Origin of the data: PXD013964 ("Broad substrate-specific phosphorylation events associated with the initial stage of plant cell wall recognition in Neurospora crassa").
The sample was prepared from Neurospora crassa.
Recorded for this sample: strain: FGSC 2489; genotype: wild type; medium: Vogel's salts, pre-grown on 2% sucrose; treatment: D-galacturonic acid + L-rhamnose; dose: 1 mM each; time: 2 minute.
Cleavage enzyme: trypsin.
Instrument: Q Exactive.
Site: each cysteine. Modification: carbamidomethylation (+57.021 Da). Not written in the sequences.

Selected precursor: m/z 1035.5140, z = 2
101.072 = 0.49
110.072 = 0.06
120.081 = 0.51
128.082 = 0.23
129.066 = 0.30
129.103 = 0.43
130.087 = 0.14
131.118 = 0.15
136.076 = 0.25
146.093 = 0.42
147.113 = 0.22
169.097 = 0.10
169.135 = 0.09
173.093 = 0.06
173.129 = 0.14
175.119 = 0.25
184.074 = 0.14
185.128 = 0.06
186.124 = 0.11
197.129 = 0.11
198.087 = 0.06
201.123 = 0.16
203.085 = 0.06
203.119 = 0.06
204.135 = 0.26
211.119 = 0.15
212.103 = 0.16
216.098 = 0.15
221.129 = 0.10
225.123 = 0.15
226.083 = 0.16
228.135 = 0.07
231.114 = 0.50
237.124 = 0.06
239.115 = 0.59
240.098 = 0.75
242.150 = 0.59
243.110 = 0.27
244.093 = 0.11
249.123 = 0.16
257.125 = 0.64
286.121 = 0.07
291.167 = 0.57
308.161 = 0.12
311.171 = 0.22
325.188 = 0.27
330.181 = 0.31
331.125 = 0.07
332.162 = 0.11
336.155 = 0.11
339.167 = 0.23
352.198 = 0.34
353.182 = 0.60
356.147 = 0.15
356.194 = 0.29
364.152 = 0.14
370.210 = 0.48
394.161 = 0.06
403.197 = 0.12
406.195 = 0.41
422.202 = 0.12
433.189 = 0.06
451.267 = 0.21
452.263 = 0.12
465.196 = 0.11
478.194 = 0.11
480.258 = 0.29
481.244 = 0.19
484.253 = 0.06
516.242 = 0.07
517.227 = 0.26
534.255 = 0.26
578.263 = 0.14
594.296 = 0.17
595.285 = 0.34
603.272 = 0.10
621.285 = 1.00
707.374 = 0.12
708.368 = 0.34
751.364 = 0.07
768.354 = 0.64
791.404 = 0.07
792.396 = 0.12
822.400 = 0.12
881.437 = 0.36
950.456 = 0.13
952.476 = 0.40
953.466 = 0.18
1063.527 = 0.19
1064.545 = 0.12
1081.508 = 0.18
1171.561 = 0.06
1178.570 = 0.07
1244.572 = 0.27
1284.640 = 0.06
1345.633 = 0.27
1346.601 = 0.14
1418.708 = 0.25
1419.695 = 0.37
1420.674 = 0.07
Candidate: QQLQNLTYEALFSQDSGK (prob. 0.99)
Mods: none
Elemental formula: C90H140N24O32
Theoretical neutral mass: 2069.0065 Da
Precursor error: +3.3 ppm
Explained intensity: 63%
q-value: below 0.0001
From protein: Non-repetitive nucleoporin (NCU04463, Q7RYE4)
Organism: Neurospora crassa
Neutral mass: 2069.013 Da
Order taken from the database: Q4-L6
Peak assignments:
- 101.072: a1
- 120.081: Imm-F
- 129.103: y1-18
- 130.087: y1-17
- 136.076: Imm-Y
- 147.113: y1
- 185.128: internal AL
- 186.124: y2-18
- 198.087: internal SQ-18
- 204.135: y2
- 216.098: internal SQ
- 228.135: internal NL
- 239.115: b2-18
- 240.098: b2-17
- 242.150: internal QL
- 243.110: internal QN
- 244.093: internal QD
- 257.125: b2
- 291.167: y3
- 331.125: internal SQD
- 352.198: b3-18
- 353.182: b3-17
- 356.194: internal LQN
- 364.152: internal YEA
- 370.210: b3
- 394.161: internal TYE
- 406.195: y4
- 465.196: internal TYEA
- 478.194: internal FSQD
- 480.258: b4-18
- 481.244: b4-17
- 484.253: internal QLQN
- 516.242: y5-18
- 517.227: y5-17
- 534.255: y5
- 594.296: b5-18
- 595.285: b5-17
- 603.272: y6-18
- 621.285: y6
- 708.368: b6-17
- 768.354: y7
- 881.437: y8
- 952.476: y9
- 1081.508: y10
- 1244.572: y11
- 1345.633: y12